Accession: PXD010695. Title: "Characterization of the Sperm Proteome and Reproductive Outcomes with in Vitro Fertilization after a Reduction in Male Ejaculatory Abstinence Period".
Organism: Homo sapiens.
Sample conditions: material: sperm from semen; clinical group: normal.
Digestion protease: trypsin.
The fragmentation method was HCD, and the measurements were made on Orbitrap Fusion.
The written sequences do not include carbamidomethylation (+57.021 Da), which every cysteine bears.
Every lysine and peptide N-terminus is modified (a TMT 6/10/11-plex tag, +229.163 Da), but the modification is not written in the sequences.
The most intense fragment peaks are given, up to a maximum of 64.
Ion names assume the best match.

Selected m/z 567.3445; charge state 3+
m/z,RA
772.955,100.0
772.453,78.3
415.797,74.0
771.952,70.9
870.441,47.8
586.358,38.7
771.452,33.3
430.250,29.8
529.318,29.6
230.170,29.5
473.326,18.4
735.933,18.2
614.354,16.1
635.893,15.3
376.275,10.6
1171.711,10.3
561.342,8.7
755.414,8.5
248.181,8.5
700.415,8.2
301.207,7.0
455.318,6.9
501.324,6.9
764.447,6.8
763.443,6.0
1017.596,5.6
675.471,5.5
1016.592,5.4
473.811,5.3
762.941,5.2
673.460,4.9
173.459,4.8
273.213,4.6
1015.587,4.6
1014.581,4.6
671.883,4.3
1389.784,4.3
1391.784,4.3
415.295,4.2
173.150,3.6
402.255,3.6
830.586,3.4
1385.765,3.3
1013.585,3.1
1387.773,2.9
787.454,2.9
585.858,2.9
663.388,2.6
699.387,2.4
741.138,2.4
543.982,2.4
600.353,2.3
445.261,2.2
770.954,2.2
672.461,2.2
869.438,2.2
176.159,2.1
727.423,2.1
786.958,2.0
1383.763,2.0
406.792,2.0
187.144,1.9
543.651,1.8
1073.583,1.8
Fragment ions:
230.170	whole tag
273.213	a1
301.207	b1
376.275	y1
402.255	a2
415.797	y3++
430.250	b2
455.318	y2-H2O
473.326	y2
501.324	a3
529.318	b3
561.342	prec-H2O+++
586.358	y6++
614.354	b7++
635.893	y7++
699.387	int. PEDK
700.415	y8++
727.423	a5
755.414	b5
830.586	y3
870.441	b6
1171.711	y6
Assignment: AEVPEDKPK (confidence 99%)
Molecular formula: C68[13C]12H133N14[15N]3O22
Calculated monoisotopic mass: 1699.0125 Da
Precursor mass error: -0.5 ppm
Organism: Homo sapiens
Neutral mass: 1699.012 Da
Residues whose order the peaks leave open: P4-E5